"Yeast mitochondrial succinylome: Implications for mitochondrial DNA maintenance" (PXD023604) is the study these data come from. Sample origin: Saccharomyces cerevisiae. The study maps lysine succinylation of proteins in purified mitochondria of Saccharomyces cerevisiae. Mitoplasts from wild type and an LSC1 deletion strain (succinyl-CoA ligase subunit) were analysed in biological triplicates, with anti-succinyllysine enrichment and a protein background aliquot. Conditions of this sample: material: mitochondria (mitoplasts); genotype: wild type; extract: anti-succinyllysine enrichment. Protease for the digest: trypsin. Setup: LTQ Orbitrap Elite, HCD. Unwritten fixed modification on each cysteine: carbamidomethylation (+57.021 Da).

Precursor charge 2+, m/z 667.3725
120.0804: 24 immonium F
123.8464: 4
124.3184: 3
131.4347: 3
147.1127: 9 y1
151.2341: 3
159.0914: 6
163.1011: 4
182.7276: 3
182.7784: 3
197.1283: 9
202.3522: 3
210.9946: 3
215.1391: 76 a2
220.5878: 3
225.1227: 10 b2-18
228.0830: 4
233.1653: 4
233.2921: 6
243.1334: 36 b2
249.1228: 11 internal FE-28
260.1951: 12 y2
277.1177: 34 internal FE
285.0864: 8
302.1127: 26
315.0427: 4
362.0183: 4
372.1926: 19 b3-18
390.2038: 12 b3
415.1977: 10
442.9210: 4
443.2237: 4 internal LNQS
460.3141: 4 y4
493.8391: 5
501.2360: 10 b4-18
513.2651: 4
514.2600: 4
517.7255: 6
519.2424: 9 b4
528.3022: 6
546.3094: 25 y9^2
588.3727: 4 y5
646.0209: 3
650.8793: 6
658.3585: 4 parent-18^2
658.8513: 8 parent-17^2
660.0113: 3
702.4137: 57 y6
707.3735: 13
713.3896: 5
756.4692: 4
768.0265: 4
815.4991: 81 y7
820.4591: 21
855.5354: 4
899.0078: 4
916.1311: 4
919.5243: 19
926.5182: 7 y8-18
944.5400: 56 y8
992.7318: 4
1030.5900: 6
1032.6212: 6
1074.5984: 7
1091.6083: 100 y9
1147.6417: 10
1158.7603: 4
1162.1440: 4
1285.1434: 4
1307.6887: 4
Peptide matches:
#1 EIFELNQSLLK [high]
Chemical formula: C61H100N14O19; Precursor mass error: +1.1 ppm; Bond coverage: 8 of 10; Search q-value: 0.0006; From protein: Proline dehydrogenase, mitochondrial (PUT1, P09368); Observed mass: 1332.730 Da; Order not shown by the fragments: E1-I2, S8-L9